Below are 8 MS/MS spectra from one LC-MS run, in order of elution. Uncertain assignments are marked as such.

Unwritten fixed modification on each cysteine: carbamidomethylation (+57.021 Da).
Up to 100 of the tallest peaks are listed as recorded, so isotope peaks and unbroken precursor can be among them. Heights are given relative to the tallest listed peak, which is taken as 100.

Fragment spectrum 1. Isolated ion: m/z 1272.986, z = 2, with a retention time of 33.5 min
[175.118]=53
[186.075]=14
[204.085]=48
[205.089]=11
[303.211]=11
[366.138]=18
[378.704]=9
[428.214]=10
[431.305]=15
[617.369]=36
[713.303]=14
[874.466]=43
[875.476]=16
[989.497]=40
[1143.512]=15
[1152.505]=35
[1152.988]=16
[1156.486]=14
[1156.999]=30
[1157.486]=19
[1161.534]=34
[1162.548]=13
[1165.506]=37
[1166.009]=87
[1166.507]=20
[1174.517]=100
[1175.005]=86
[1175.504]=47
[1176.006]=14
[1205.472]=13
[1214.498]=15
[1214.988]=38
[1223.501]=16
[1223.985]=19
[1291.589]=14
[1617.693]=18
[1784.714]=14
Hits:
1. TGVTS(+79.97)TSDS(+79.97)EEEGDDQEGEKKR picked at isotope +1, 25%
2. TGVTSTS(+79.97)DS(+79.97)EEEGDDQEGEKKR picked at isotope +1, 20%
3. TGVT(+79.97)STSDS(+79.97)EEEGDDQEGEKKR picked at isotope +1, 10%
4. TGVTST(+79.97)SDS(+79.97)EEEGDDQEGEKKR picked at isotope +1, 10%
Neutral mass: 2543.957 Da (M+1 peak)
Matched peaks for the first candidate: y1 175.12; y2 303.21; y3 431.31; y5 617.37; y7 874.47; y8 989.50; y10 1161.53; y14-H3PO4 1617.69; b5-H3PO4 428.21; precursor-H3PO4 2+ 1223.50; y7 13C 875.48

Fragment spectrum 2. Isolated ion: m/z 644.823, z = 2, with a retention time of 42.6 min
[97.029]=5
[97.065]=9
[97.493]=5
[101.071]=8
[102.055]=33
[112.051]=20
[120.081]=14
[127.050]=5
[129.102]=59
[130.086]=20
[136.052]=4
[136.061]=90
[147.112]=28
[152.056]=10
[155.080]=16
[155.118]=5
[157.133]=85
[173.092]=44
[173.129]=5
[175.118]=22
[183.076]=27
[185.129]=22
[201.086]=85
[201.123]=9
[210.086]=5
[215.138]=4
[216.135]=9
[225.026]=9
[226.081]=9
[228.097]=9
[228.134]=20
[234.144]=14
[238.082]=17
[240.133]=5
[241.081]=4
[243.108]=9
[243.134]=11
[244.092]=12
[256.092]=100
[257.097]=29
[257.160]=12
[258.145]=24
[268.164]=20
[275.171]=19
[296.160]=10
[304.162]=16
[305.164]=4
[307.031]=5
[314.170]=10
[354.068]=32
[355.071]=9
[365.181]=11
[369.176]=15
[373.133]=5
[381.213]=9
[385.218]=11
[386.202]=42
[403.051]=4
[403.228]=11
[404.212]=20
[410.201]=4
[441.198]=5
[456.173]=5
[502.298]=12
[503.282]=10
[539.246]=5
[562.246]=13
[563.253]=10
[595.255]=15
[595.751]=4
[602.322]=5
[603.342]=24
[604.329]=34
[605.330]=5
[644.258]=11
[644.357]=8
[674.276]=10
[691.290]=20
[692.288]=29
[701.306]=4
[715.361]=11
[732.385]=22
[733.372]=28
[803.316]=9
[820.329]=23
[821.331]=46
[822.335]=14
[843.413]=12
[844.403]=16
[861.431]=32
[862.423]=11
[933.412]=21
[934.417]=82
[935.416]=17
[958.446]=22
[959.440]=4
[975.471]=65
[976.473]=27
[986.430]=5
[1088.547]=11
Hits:
1. EAINQETVQ(+0.98)QK, 65%
2. EAINQ(+0.98)ETVQQK, 10%
Neutral mass: 1287.631 Da
Matched peaks for the first candidate: y1 147.11; y2 275.17; y3 404.21; y4 503.28; y5 604.33; y6 733.37; y7 861.43; y8 975.47; y9 1088.55; b2 201.09; b3 314.17; y1-H2O 129.10; y1-NH3 130.09; y2-H2O 257.16; y2-NH3 258.15; y3-H2O 386.20; y6-H2O 715.36; y7-H2O 843.41; y7-NH3 844.40; y8-NH3 958.45; b2-H2O 183.08; b3-H2O 296.16; b4-H2O 410.20; b5-NH3 539.25; a1 102.06; a2 173.09; imm(Q) 101.07; y5 13C 605.33; y8 13C 976.47

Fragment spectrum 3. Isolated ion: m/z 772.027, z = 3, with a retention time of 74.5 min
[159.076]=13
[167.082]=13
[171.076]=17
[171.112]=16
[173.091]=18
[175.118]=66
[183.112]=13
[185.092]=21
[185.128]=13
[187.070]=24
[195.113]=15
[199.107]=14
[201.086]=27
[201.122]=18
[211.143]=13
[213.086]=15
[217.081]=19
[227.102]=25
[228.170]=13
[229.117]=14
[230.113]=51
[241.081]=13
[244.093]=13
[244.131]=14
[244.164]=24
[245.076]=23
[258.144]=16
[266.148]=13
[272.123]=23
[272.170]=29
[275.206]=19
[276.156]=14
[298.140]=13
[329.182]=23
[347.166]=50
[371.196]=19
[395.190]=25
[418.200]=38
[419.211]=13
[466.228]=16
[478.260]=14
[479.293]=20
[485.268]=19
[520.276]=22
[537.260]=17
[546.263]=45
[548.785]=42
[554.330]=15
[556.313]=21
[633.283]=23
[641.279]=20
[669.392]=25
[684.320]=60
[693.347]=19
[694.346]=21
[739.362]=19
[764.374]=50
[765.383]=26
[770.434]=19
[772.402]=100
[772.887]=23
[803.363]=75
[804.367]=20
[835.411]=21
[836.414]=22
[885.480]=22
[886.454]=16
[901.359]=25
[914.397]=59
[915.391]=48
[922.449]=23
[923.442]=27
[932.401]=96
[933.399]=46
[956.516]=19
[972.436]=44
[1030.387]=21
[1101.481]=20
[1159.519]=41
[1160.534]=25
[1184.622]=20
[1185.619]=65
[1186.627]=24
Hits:
1. KAEGVALTN(+0.98)ATGAVES(+79.97)TSQAGDR, 35%
2. KAEGVALTNATGAVES(+79.97)TSQAGDR picked at isotope +1, 30%
3. KAEGVALTNATGAVEST(+79.97)SQAGDR picked at isotope +1, 25%
Neutral mass: 2313.059 Da
Matched peaks for the first candidate: y1 175.12; y3 347.17; y4 418.20; y5 546.26; y6 633.28; y8 901.36; y9 1030.39; b3 329.18; b5 485.27; b6 556.31; b7 669.39; b9 885.48; b10 956.52; b13 1185.62; y8-H3PO4 803.36; y9-H3PO4 932.40; y12-H3PO4 1159.52; b2-NH3 183.11; b4-NH3 2+ 185.09; b11-H2O 2+ 520.28; b12-H2O 2+ 548.79; precursor-H3PO4 3+ 739.36; int TG 159.08; int VA 171.11; int AT 173.09; int AL 185.13; int EG 187.07; int AE 201.09; int VE-CO 201.12; int TN(+0.98) 217.08; int VE 229.12; int ATG 230.11; int AGD 244.09; y8-H3PO4 13C 804.37; y9-H3PO4 13C 933.40; b13 13C 1186.63

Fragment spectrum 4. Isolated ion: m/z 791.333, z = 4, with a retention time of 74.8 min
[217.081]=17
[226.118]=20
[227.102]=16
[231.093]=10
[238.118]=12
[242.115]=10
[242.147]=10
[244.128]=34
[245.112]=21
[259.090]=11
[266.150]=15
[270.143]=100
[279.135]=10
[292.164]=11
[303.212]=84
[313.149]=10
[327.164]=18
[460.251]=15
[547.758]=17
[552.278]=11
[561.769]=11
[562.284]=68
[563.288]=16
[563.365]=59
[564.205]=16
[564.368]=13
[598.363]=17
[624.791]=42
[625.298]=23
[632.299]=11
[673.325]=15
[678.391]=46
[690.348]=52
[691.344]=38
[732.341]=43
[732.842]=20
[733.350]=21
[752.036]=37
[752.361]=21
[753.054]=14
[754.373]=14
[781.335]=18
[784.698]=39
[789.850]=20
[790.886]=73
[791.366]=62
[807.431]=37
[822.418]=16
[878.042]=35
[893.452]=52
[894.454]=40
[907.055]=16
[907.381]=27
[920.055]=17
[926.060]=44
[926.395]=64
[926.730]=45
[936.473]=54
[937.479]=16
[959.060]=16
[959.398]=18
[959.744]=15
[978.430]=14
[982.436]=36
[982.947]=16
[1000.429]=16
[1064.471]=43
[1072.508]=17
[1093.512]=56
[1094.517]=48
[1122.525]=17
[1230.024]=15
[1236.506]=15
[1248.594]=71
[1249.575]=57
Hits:
1. TSVGSSSSDEYKQEDSQGS(+79.97)GEEEDFIRK picked at isotope +1, 90%
Monoisotopic mass: 3160.2994 Da
Intensity explained: 36%
Neutral mass: 3161.303 Da (M+1 peak)
Matched peaks: y2 303.21; y4 563.37; y5 678.39; y6 807.43; y7 936.47; y9 1122.53; y9 2+ 561.77; y13 2+ 781.34; y11-H3PO4 1248.59; y11-H3PO4 2+ 624.79; y13-H3PO4 2+ 732.34; y17-H3PO4 2+ 982.44; b3-H2O 270.14; b4-H2O 327.16; int SVG-H2O 226.12; int SVG 244.13; y4 13C 564.37; y11-H3PO4 2+ 13C 625.30; y13-H3PO4 2+ 13C 732.84; y13-H3PO4 2+ 13C2 733.35; y7 13C 937.48

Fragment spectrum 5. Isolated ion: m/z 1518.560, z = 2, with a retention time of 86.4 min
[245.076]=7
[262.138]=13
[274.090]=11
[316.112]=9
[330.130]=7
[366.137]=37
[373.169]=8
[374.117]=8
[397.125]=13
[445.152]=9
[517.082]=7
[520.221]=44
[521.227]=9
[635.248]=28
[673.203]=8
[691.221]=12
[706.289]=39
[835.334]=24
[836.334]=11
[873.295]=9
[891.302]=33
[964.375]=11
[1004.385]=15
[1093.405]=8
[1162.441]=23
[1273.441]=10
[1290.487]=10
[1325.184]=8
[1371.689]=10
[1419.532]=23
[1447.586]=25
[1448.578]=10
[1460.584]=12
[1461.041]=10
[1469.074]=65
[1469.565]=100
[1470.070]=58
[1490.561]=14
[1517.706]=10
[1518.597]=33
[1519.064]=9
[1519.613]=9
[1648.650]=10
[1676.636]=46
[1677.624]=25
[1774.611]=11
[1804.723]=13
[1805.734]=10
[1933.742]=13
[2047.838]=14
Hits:
1. AEEDMDEAIEKGEAEQS(+79.97)EEEADEEDK picked at isotope +1, 99%
Monoisotopic mass: 3034.1282 Da
Intensity explained: 76%
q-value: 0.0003
Neutral mass: 3035.105 Da (M+1 peak)
Matched peaks: y2 262.14; y4 520.22; y5 635.25; y6 706.29; y7 835.33; y8 964.38; y9 1093.41; y15 1774.61; b3 330.13; b4 445.15; b6 691.22; b8 891.30; b9 1004.39; b13 1447.59; y3-H2O 373.17; y10-H3PO4 1162.44; y11-H3PO4 1290.49; y12-H3PO4 1419.53; y13-H3PO4 1490.56; y15-H3PO4 1676.64; y16-H3PO4 1804.72; y17-H3PO4 1933.74; b6-H2O 673.20; b8-H2O 873.30; precursor-H3PO4 2+ 1469.07; int ED 245.08; int DEA 316.11; int EED 374.12; y4 13C 521.23; y7 13C 836.33; b13 13C 1448.58; precursor-H3PO4 2+ 13C 1469.57; precursor-H3PO4 2+ 13C2 1470.07; y16-H3PO4 13C 1805.73

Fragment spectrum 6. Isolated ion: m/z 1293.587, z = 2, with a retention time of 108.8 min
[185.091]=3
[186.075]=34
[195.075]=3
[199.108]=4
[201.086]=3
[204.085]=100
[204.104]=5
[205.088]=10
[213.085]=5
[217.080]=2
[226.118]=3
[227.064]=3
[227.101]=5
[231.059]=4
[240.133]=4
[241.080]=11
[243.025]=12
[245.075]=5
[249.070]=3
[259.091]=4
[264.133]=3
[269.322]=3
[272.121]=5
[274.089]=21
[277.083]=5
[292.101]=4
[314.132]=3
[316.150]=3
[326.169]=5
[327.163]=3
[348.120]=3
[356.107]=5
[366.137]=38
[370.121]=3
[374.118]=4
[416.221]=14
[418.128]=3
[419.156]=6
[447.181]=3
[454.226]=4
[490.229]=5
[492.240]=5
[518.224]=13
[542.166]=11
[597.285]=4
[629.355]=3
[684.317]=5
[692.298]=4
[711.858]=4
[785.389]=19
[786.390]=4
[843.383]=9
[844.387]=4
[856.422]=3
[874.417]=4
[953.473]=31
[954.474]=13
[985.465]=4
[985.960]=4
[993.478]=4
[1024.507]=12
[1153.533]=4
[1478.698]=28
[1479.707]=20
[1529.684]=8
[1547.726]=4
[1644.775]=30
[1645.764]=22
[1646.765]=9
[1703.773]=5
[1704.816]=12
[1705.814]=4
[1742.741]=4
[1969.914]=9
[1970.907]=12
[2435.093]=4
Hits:
1. AAEM(+15.99)VPDLPS(+79.97)PPMEAPAPASNPSGR picked at isotope +1, 99%
Monoisotopic mass: 2584.1339 Da
Intensity explained: 39%
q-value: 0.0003
Neutral mass: 2585.159 Da (M+1 peak)
Matched peaks: y4 416.22; y8 785.39; y9 856.42; y10 953.47; y11 1024.51; y15 1478.70; y17 1742.74; b3 272.12; b4 419.16; b5 518.22; b8 843.38; y16-H3PO4 1547.73; y17-H3PO4 1644.78; y20-H3PO4 1969.91; y20-H3PO4 2+ 985.47; b5-CH4SO 454.23; a5 490.23; int APA 240.13; int PDL 326.17; int APAS 327.16; int AEM(+15.99) 348.12; y8 13C 786.39; b8 13C 844.39; y10 13C 954.47; y20-H3PO4 2+ 13C 985.96; y15 13C 1479.71; y20-H3PO4 13C 1970.91

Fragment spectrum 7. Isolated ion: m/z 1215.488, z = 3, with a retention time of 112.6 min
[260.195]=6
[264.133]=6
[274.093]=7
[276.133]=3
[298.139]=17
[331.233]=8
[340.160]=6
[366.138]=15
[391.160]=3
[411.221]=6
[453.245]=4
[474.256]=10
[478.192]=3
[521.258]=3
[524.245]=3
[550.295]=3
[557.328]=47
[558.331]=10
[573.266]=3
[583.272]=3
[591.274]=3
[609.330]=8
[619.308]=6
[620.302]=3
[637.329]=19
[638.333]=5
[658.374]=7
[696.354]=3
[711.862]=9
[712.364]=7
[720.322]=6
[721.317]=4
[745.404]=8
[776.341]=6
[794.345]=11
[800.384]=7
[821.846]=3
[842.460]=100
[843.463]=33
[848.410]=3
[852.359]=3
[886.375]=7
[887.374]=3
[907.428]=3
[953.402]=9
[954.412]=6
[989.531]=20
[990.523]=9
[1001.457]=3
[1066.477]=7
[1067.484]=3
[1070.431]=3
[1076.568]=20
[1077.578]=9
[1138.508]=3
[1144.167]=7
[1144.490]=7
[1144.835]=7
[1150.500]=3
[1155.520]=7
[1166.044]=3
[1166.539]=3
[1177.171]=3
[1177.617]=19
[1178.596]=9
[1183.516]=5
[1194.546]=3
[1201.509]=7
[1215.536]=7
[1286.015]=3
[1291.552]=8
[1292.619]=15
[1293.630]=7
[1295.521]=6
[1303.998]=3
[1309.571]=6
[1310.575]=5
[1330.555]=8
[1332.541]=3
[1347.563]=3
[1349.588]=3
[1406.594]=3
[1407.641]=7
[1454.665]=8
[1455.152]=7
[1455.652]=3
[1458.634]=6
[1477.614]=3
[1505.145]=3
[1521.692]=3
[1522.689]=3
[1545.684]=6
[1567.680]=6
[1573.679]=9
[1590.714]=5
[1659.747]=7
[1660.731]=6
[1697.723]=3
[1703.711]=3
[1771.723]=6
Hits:
1. GFADSLEQTN(+0.98)HEKDSES(+79.97)S(+79.97)NDDTSFPSTPEAIK, 85%
Monoisotopic mass: 3643.4400 Da
Intensity explained: 55%
Neutral mass: 3643.442 Da
Matched peaks: y2 260.20; y3 331.23; y5 557.33; y6 658.37; y7 745.40; y8 842.46; y9 989.53; y10 1076.57; y11 1177.62; y12 1292.62; y13 1407.64; y14 1521.69; b3 276.13; b4 391.16; b5 478.19; b6 591.27; b7 720.32; b11 1201.51; b12 1330.56; b13 1458.63; b14 1573.68; y15-H3PO4 1590.71; b6-H2O 573.27; b11-H2O 1183.52; b15-H2O 2+ 821.85; b16-H2O 1771.72; b16-H2O 2+ 886.38; a14 1545.68; int PEA 298.14; int PEAI 411.22; int PSTPEA 583.27; y5 13C 558.33; y8 13C 843.46; y10 13C 1077.58; y12 13C 1293.63; y14 13C 1522.69

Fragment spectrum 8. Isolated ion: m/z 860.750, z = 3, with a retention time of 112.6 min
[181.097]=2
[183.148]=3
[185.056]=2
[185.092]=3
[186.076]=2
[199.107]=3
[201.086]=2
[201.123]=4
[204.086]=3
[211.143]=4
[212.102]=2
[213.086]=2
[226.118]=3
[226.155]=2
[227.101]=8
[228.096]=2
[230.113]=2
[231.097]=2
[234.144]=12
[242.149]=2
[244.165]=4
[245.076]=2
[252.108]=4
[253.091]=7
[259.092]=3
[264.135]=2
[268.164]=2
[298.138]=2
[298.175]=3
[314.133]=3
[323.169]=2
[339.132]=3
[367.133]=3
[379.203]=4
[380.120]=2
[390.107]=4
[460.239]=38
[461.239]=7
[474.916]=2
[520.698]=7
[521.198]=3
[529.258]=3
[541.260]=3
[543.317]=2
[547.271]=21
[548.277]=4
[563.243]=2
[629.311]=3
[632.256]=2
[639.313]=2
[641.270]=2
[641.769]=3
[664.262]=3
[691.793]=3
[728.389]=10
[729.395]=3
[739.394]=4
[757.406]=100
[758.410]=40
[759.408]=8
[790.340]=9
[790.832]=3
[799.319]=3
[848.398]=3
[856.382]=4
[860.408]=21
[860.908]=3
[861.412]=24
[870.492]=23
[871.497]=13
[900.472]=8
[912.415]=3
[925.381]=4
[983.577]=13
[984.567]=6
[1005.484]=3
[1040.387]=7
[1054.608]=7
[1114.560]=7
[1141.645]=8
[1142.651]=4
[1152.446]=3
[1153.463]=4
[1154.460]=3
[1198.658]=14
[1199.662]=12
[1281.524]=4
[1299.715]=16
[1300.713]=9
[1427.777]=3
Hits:
1. HN(+0.98)DGKEENDIQTGSALLPLSPESK, 45%
2. HNDGKEEN(+0.98)DIQTGSALLPLSPESK, 30%
Neutral mass: 2579.228 Da
Matched peaks for the first candidate: y2 234.14; y4 460.24; y5 547.27; y7 757.41; y7 2+ 379.20; y8 870.49; y9 983.58; y10 1054.61; y11 1141.65; y12 1198.66; y13 1299.72; y14 1427.78; b2 253.09; b9 1040.39; b9 2+ 520.70; b10 1153.46; b11 1281.52; b11 2+ 641.27; b12 2+ 691.79; b17 2+ 912.42; y5-H2O 529.26; y7-H2O 739.39; y19-H2O 2+ 1005.48; b6-H2O 664.26; b11-H2O 2+ 632.26; b15-H2O 2+ 790.34; b15-NH3 2+ 790.83; int LP-CO 183.15; int SP 185.09; int PE-CO 199.11; int LS 201.12; int LP 211.14; int QT-H2O 212.10; int PE 227.10; int QT 230.11; int EE-CO 231.10; int IQ 242.15; int EE 259.09; int PLS 298.18; int SPE 314.13; y4 13C 461.24; b9 2+ 13C 521.20; y5 13C 548.28; b11 2+ 13C 641.77; y7 13C 758.41; y7 13C2 759.41; y8 13C 871.50; y11 13C 1142.65; b10 13C 1154.46; y12 13C 1199.66; y13 13C 1300.71

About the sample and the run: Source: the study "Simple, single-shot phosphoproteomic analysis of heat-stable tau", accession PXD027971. Species in the dataset: Macaca mulatta and Rattus norvegicus. Experimental condition: material: dorsolateral prefrontal cortex; time: 19.5 years of age; age group: aged, low tau phosphorylation; extract: heat-stable fraction, TiO2 phosphopeptide enrichment. Digestion was done with trypsin. Spectra were acquired on Q Exactive.